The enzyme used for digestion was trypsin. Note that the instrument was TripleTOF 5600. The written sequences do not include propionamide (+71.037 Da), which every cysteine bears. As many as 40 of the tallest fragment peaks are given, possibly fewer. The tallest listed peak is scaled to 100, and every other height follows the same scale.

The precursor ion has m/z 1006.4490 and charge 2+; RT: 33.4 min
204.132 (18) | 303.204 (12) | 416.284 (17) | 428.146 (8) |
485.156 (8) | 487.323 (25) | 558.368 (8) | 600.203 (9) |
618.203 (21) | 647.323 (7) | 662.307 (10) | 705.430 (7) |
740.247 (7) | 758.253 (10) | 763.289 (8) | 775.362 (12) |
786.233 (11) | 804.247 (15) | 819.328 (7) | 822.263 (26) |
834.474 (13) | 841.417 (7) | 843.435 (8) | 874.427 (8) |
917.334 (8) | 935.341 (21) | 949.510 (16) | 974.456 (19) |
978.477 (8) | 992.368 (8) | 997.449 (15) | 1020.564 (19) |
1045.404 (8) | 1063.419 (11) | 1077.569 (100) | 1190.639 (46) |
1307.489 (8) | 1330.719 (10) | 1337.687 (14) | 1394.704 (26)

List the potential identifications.
AGDSDGDGM(ox)IGADEFAALVKG
Posterior probability: 99%

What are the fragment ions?
204.132 y2, 303.204 y3, 416.284 y4, 428.146 b5-H2O, 485.156 b6-H2O, 487.323 y5, 558.368 y6, 618.203 b7, 705.430 y7, 775.362 y16-NH3++, 804.247 b9-H2O, 822.263 b9, 834.474 y8, 917.334 b10-H2O, 935.341 b10, 949.510 y9, 974.456 precursor-CH4SO++, 992.368 b11, 997.449 precursor-H2O++, 1045.404 b12-H2O, 1063.419 b12, 1077.569 y11, 1190.639 y12, 1307.489 b14, 1337.687 y13, 1394.704 y14

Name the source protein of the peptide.
Parvalbumin (LOC127373137, A0A8P4KNJ2), residues 100 to 120.

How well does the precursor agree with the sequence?
-0.3 ppm, based on a calculated m/z of 1006.4493.